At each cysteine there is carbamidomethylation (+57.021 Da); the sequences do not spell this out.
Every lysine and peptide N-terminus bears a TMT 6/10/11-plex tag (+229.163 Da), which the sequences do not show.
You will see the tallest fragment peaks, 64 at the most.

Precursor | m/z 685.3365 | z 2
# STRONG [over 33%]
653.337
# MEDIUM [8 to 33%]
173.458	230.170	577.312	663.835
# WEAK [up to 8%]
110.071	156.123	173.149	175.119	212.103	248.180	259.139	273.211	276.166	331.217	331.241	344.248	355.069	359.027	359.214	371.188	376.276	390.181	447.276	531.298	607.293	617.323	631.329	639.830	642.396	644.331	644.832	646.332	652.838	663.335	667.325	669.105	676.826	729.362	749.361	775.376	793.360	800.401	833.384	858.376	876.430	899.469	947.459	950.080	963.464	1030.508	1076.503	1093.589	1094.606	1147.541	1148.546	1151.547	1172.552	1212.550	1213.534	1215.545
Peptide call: EATM[+15.9949]DAVMTR
Confidence: 99%
Modified residues: oxidation on M4
Elemental formula: C52[13C]4H97N14[15N]O20S2
Precursor mass error: +0.3 ppm
Share of listed intensity explained: 61%
Backbone bonds with an ion: 6 of 9
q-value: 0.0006
Measured neutral mass: 1368.658 Da
Order not fixed by the main ion series: A2-T3, M4-D5, A6-V7
Peak identities: 175.119 y1, 276.166 y2, 577.312 y5, 359.214 b1, 531.298 b3, 793.360 b5, 963.464 b7, 259.139 y2-NH3, 390.181 y3-NH3, 775.376 y7-CH4SO, 947.459 y9-CH4SO, 729.362 b5-CH4SO, 800.401 b6-CH4SO, 899.469 b7-CH4SO, 1030.508 b8-CH4SO, 1076.503 b8-H2O, 331.217 a1, 653.337 p-CH4SO++, 676.826 p-NH3++, 230.170 cleaved tag

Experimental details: Biological source: Homo sapiens. The sample: material: sperm from semen; clinical group: normal. For digestion, trypsin was used. The fragmentation method was HCD, and the measurements were made on Orbitrap Fusion.